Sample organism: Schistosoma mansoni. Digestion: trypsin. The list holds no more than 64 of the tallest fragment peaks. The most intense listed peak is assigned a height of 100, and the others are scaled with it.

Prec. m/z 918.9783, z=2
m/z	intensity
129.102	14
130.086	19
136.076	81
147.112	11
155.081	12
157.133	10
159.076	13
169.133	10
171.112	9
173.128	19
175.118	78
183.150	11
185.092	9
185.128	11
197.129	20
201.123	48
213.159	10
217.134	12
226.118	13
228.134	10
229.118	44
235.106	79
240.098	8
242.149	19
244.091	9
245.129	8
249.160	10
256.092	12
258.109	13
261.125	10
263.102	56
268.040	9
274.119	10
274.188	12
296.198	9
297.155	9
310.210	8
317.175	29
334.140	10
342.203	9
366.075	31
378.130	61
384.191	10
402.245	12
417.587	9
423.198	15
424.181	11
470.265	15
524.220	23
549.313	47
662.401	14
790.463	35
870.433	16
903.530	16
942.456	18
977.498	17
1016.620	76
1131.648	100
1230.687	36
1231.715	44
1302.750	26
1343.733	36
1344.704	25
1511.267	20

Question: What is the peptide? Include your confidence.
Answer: DFDASAVDLIQLFLNR
Probability: 99%

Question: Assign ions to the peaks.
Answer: 175.118 y1, 235.106 a2, 263.102 b2, 334.140 FDA internal, 342.203 DLI internal, 378.130 b3, 402.245 y3, 549.313 y4, 662.401 y5, 790.463 y6, 903.530 y7, 1016.620 y8, 1131.648 y9

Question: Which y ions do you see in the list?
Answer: y1, y3, y4, y5, y6, y7, y8 and y9.

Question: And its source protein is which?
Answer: Exonuclease domain-containing protein (A0A3Q0KPC4), residues 93 to 108; the same sequence is also encoded elsewhere (other genes: 1).

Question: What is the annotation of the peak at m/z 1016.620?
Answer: Assignment for m/z 1016.620: y8, i.e. the last 8 residues (LIQLFLNR), charge 1+.